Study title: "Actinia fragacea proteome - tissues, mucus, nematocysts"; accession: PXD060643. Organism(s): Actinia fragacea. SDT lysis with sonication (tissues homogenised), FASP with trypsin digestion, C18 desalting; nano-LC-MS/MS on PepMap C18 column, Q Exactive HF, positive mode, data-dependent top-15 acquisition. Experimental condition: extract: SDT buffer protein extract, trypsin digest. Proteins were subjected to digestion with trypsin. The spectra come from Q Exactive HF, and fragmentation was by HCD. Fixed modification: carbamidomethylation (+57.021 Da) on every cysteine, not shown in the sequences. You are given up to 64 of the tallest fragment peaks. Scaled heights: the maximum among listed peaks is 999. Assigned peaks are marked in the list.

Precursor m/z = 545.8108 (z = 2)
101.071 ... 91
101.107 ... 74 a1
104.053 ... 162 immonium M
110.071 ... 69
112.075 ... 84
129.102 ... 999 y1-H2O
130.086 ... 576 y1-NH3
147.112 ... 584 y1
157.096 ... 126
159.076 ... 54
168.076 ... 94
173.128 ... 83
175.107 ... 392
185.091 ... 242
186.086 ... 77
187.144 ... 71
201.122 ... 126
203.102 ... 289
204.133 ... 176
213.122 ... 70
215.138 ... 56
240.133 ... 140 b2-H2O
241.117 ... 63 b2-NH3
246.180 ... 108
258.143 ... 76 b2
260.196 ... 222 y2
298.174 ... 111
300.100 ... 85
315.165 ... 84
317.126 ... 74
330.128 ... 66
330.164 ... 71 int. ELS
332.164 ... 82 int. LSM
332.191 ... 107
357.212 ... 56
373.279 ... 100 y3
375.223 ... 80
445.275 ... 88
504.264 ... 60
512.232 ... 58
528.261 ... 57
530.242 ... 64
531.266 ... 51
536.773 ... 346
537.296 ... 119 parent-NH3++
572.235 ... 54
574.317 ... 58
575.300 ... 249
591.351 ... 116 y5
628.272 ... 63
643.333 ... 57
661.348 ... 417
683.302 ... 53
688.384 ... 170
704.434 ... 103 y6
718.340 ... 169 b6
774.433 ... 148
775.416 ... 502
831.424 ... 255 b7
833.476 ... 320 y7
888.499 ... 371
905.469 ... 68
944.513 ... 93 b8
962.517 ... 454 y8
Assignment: KEELSMLLK (99%)
Modified residues: none | Chemical formula: C48H87N11O15S | Bonds covered: 7 of 8 | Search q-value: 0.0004 | Neutral mass: 1089.607 Da | Stretches of unproven order: S5-M6